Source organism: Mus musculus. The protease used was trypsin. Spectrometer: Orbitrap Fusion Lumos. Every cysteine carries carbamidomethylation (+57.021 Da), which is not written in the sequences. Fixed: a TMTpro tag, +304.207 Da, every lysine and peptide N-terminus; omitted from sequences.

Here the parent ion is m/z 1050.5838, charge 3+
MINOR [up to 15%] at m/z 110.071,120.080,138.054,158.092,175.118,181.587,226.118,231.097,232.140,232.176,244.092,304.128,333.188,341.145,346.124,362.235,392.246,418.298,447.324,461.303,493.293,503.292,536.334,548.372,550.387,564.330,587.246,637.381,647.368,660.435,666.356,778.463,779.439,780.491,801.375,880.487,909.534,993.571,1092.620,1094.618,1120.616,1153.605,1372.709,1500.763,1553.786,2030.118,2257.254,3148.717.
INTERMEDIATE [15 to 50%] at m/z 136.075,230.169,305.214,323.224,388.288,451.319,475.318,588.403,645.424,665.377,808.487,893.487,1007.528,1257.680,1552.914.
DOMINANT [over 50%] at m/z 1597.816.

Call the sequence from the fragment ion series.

For precursor m/z 1050.5838 and charge 3+: neutral mass 3148.730 Da.

y ions in order from the C-terminus, measured from water plus a proton (19.018):
y1 175.118: +156.100 = R
y2 232.140: +57.022 = G
y3 333.188: +101.048 = T
y5 503.292: +170.104 = a gap, perhaps A + V, or G + L/I
y6 666.356: +163.064 = Y
y7 779.439: +113.083 = L/I
y8 880.487: +101.048 = T
y9 993.571: +113.084 = L/I
y10 1094.618: +101.047 = T
y11 1257.680: +163.062 = Y
y12 1372.709: +115.029 = D
y? 1500.763: +128.054 = a gap, perhaps Q, or A + G
y? 1597.816: +97.053 = P
y? 2030.118: +432.302 = K(+304.21)
y? 2257.254: +227.136 = a gap, perhaps A + R, or L/I + N, or Q + V
Last y ion to whole peptide (MH+): 892.48 = a gap that this step does not resolve

From the N-terminus, the b series, with one proton (1.007) as its origin:
b1 392.246: +391.239 = S with the terminal +304.21
b2 493.293: +101.047 = T
b3 564.330: +71.037 = A
b4 665.377: +101.047 = T
b5 778.463: +113.086 = L/I
b6 893.487: +115.024 = a gap consistent with D
b7 1007.528: +114.041 = N
b8 1120.616: +113.088 = L/I
b9 1552.914: +432.298 = K(+304.21)

Result: STATL{115.024}NLKP{128.054}DYTLTLY{170.104}TGR, incomplete where a mass is shown. Read L as L or I.

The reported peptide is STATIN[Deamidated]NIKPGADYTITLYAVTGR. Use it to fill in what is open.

The gap of 115.024 is N[Deamidated], calculated 115.027.
The gap of 128.054 is GA, calculated 128.059.
The gap of 170.104 is AV, calculated 170.106.
Total: 3148.727 Da calculated, 3148.730 Da from the precursor.

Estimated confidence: confident
Ion assignments: 175.118 y1; 232.140 y2; 333.188 y3; 503.292 y5; 666.356 y6; 779.439 y7; 880.487 y8; 993.571 y9; 1094.618 y10; 1257.680 y11; 1372.709 y12; 1500.763 y14; 1597.816 y15; 2030.118 y16; 2257.254 y18; 392.246 b1; 493.293 b2; 564.330 b3; 665.377 b4; 778.463 b5; 893.487 b6; 1007.528 b7; 1120.616 b8; 1552.914 b9; 158.092 y1-17; 647.368 b4-18; 536.334 a3; 637.381 a4; 1092.620 a8; 226.118 int. PGA; 244.092 int. GAD; 341.145 int. PGAD; 660.435 int. NIK; 136.075 Imm-Y; 305.214 tag ion